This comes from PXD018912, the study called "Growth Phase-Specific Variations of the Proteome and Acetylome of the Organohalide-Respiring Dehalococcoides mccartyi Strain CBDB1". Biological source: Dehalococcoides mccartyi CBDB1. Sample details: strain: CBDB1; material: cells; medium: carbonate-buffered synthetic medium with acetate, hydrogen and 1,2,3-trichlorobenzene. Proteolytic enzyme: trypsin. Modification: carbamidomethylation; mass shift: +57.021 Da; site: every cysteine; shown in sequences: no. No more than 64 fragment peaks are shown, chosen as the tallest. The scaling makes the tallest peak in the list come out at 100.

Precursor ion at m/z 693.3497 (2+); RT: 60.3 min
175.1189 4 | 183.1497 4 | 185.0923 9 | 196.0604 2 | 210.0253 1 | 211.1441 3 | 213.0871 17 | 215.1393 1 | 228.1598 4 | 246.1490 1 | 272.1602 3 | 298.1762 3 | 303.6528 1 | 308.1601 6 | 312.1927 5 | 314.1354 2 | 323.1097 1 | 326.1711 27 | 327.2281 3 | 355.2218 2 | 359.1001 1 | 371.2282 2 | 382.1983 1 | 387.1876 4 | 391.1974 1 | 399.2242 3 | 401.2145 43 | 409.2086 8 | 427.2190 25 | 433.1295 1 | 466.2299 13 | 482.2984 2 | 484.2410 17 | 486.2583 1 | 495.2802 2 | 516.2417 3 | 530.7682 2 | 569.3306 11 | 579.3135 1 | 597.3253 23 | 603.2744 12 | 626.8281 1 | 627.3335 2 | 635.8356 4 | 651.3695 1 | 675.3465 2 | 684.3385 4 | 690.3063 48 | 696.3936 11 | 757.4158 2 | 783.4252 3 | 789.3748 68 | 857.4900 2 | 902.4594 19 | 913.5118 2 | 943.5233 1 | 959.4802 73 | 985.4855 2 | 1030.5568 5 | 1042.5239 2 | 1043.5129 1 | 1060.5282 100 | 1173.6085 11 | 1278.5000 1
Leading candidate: DPITGIVSSDPER
Estimated confidence: 99%
PTMs: none | Calculated monoisotopic mass: 1384.6834 Da | Error: +1.0 ppm | Matched intensity: 93% | Bonds covered: 11 of 12 | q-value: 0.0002 | Neutral mass: 1384.685 Da | Order not shown by the fragments: P11-E12
Fragment annotation: y1 +R (175.1189), y3 +PE (401.2145), y4 +D (516.2417), y5 +S (603.2744), y6 +S (690.3063), y7 +V (789.3748), y8 +I (902.4594), y9 +G (959.4802), y10 +T (1060.5282), y10++ (530.7682), y11 +I (1173.6085), y12++ +P (635.8356), b2 +DP (213.0871), b3 +I (326.1711), b4 +T (427.2190), b5 +G (484.2410), b6 +I (597.3253), b7 +V (696.3936), b8 +S (783.4252), b10 +SD (985.4855), y10-H2O (1042.5239), y12-H2O++ (626.8281), b3-H2O (308.1601), b4-H2O (409.2086), b5-H2O (466.2299), b6-H2O (579.3135), a2 (185.0923), a3 (298.1762), a4 (399.2242), a6 (569.3306), precursor-H2O++ (684.3385), int. PI-CO (183.1497), int. PI (211.1441), int. IT (215.1393), int. ITG (272.1602), int. PIT (312.1927), int. TGIV (371.2282), int. PITGI (482.2984), y12-H2O++ iso1 (627.3335)